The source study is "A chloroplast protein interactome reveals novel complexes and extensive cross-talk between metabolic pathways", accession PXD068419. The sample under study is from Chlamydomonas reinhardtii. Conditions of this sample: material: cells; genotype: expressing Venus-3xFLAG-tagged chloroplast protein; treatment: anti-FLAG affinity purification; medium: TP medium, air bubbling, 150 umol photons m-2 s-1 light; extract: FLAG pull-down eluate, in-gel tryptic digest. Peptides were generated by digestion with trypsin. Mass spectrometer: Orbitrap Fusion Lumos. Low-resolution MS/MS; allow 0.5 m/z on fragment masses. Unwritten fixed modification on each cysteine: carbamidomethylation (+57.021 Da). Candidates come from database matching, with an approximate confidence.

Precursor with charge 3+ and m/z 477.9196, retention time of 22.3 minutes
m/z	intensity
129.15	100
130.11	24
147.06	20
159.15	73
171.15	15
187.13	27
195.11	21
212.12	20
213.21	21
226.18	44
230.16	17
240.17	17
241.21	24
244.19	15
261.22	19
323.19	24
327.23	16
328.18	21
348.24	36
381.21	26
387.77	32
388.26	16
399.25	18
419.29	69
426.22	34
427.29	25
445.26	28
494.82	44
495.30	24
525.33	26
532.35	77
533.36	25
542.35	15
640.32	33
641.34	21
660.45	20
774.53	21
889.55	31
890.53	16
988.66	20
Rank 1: QESVVDNKLASNK
Confidence in the match: firm
Molecular formula: C59H102N18O23
Bond coverage: 9 of 12
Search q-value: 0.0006
Protein's organism: Chlamydomonas reinhardtii
Measured neutral mass: 1430.737 Da
What each peak is: 129.15 -> y1-H2O, 147.06 -> y1, 230.16 -> a2, 240.17 -> b2-H2O, 241.21 -> b2-NH3, 244.19 -> y2-NH3, 261.22 -> y2, 327.23 -> b3-H2O, 328.18 -> b3-NH3, 348.24 -> y3, 387.77 -> y7²⁺, 419.29 -> y4, 426.22 -> b4-H2O, 445.26 -> y8²⁺, 494.82 -> y9²⁺, 525.33 -> b5-H2O, 532.35 -> y5, 533.36 -> y5 13C, 640.32 -> b6-H2O, 660.45 -> y6, 774.53 -> y7, 889.55 -> y8, 890.53 -> y8 13C, 988.66 -> y9